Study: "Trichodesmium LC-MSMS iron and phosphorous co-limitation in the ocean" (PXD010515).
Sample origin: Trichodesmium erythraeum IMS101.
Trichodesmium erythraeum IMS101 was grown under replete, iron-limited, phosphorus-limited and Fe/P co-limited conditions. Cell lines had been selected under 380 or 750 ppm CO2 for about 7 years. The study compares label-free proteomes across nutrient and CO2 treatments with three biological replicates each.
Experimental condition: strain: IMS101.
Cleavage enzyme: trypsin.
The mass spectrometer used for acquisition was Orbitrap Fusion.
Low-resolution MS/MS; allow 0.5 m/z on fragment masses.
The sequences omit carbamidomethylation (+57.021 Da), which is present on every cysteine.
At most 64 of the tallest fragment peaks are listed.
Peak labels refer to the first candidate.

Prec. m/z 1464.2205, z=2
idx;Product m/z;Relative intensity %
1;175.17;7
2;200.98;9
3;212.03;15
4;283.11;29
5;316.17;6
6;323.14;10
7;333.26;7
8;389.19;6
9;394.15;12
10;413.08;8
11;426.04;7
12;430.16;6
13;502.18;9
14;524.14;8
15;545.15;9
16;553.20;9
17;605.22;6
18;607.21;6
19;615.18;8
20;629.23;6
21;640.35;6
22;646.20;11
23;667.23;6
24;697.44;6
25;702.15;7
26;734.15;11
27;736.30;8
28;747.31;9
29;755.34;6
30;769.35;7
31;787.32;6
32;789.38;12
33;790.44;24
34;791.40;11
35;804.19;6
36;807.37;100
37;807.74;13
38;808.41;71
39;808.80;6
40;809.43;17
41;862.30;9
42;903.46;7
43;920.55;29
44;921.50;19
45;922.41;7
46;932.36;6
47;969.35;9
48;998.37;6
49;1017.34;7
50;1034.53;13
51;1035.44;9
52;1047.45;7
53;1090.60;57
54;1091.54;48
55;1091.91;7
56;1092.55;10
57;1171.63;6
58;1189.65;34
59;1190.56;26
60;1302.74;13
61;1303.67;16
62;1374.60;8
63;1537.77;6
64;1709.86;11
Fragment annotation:
- 175.17: y1 +R
- 389.19: y3 +TL
- 807.37: y7
- 920.55: y8 +L
- 1090.60: y10 +GL
- 1189.65: y11 +V
- 1302.74: y12 +I
- 640.35: b6
- 787.32: b7 +F
- 789.38: y7-H2O
- 790.44: y7-NH3
- 1171.63: y11-H2O
- 212.03: b2-NH3
- 769.35: b7-H2O
- 1374.60: b13-NH3
- 200.98: a2
- 791.40: y7-NH3 iso1
- 921.50: y8 iso1
- 1091.54: y10 iso1
- 1190.56: y11 iso1
Suggested sequence: DIEPNAFTDTN[+0.9840]GDYAIVGLLPGTYTLR - very low, 35%
Measured neutral mass: 2926.426 Da